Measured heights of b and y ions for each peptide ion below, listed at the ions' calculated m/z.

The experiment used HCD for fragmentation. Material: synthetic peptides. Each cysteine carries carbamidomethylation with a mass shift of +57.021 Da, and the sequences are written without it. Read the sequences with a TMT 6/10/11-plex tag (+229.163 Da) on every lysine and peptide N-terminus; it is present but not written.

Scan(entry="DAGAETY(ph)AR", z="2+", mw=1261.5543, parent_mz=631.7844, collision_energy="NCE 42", peaks={175.119: (100, "y1"), 246.156: (12, "y2"), 345.197: (68, "b1"), 416.234: (19, "b2"), 473.256: (26, "b3"), 544.293: (32, "b4"), 590.233: (32, "y4"), 673.335: (40, "b5"), 774.383: (36, "b6"), 790.313: (14, "y6"), 847.335: (20, "y7"), 918.372: (67, "y8"), 1017.413: (10, "b7")})

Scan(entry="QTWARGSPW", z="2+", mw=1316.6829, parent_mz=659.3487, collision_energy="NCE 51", peaks={205.097: (24, "y1"), 302.150: (100, "y2"), 358.229: (64, "b1"), 389.182: (3, "y3"), 436.751: (3, "b5^2"), 459.276: (55, "b2"), 602.305: (3, "y5"), 673.342: (5, "y6"), 716.393: (11, "b4"), 859.421: (3, "y7"), 960.469: (2, "y8")})

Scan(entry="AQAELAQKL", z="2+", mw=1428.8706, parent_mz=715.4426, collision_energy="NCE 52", peaks={301.207: (100, "b1"), 401.273: (31, "y5^2"), 429.266: (92, "b2"), 489.360: (11, "y2"), 500.303: (44, "b3"), 501.313: (10, "y7^2"), 617.418: (3, "y3"), 629.346: (70, "b4"), 688.456: (5, "y4"), 742.430: (15, "b5"), 801.540: (1, "y5"), 813.467: (5, "b6")})

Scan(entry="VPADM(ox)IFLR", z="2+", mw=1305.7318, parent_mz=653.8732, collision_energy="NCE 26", peaks={175.119: (10, "y1"), 329.239: (100, "b1"), 489.758: (4, "y8^2"), 548.355: (2, "y4"), 612.355: (30, "b4"), 695.391: (17, "y5"), 759.391: (3, "b5"), 872.475: (4, "b6"), 978.508: (69, "y8"), 1019.543: (4, "b7"), 1132.627: (5, "b8")})

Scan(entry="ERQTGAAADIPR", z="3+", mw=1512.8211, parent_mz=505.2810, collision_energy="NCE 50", peaks={175.119: (100, "y1"), 193.132: (1, "y3^2"), 258.161: (16, "b2^2"), 272.172: (53, "y2"), 322.190: (2, "b3^2"), 359.213: (28, "b1"), 372.714: (2, "b4^2"), 385.256: (66, "y3"), 401.224: (13, "b5^2"), 436.743: (21, "b6^2"), 472.262: (18, "b7^2"), 500.283: (11, "y4"), 507.780: (6, "b8^2"), 515.314: (29, "b2"), 565.294: (15, "b9^2"), 571.320: (9, "y5"), 642.357: (9, "y6"), 643.372: (5, "b3"), 713.394: (5, "y7"), 770.416: (7, "y8"), 801.442: (4, "b5"), 871.463: (4, "y9"), 872.479: (9, "b6"), 943.516: (3, "b7"), 999.522: (1, "y10"), 1014.553: (1, "b8"), 1129.580: (4, "b9")})

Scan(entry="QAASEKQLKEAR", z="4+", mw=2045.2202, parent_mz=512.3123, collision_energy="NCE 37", peaks={175.119: (69, "y1"), 246.156: (60, "y2"), 358.229: (20, "b1"), 429.266: (15, "b2"), 444.291: (17, "y7^3"), 487.303: (10, "y6^2"), 500.303: (12, "b3"), 537.321: (14, "b6^2"), 558.017: (25, "b9^3"), 563.674: (21, "y11^3"), 587.335: (9, "b4"), 601.031: (100, "b10^3"), 601.351: (91, "b7^2"), 624.710: (33, "b11^3"), 845.007: (15, "y11^2")})

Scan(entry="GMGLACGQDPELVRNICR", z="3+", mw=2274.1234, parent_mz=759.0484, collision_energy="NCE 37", peaks={175.119: (8, "y1"), 287.192: (3, "b1"), 335.150: (1, "y2"), 418.232: (3, "b2"), 448.234: (1, "y3"), 465.769: (8, "y7^2"), 475.254: (5, "b3"), 562.277: (3, "y4"), 578.816: (100, "y9^2"), 588.338: (11, "b4"), 659.375: (10, "b5"), 819.405: (3, "b6"), 876.427: (2, "b7"), 1004.485: (2, "b8"), 1119.512: (15, "b9"), 1156.625: (3, "y9")})

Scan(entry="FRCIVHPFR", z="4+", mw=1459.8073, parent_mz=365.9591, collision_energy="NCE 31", peaks={175.119: (54, "y1"), 210.124: (94, "y3^2"), 267.173: (13, "b2^2"), 322.187: (98, "y2"), 347.189: (44, "b3^2"), 348.199: (6, "b6^3"), 377.239: (3, "b1"), 403.731: (54, "b4^2"), 419.240: (100, "y3"), 453.265: (44, "b5^2"), 521.794: (11, "b6^2"), 556.299: (4, "y4"), 693.370: (4, "b3"), 806.454: (12, "b4"), 905.523: (17, "b5")})

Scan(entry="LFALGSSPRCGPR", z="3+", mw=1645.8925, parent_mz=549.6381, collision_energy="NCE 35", peaks={175.119: (32, "y1"), 272.172: (7, "y2"), 329.193: (11, "y3"), 343.254: (32, "b1"), 371.693: (11, "y6^2"), 458.725: (4, "y8^2"), 487.235: (7, "y9^2"), 489.224: (18, "y4"), 490.323: (36, "b2"), 543.777: (7, "y10^2"), 561.360: (100, "b3"), 579.296: (14, "y11^2"), 652.830: (54, "y12^2"), 688.371: (14, "b11^2"), 731.465: (32, "b5"), 736.898: (21, "b12^2"), 818.497: (14, "b6"), 905.529: (7, "b7"), 973.463: (7, "y9")})

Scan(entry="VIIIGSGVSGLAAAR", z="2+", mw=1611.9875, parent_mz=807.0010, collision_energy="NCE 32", peaks={175.119: (22, "y1"), 246.156: (3, "y2"), 317.193: (5, "y3"), 329.239: (100, "b1"), 388.230: (4, "y4"), 442.323: (92, "b2"), 555.407: (87, "b3"), 558.336: (4, "y6"), 645.368: (10, "y7"), 668.491: (55, "b4"), 725.512: (14, "b5"), 744.436: (3, "y8"), 801.458: (16, "y9"), 812.544: (11, "b6"), 869.566: (10, "b7"), 888.490: (18, "y10"), 945.511: (98, "y11"), 968.634: (13, "b8"), 1055.666: (6, "b9"), 1058.595: (76, "y12"), 1112.688: (7, "b10"), 1171.679: (67, "y13"), 1225.772: (6, "b11"), 1284.763: (80, "y14"), 1296.809: (6, "b12"), 1367.846: (5, "b13")})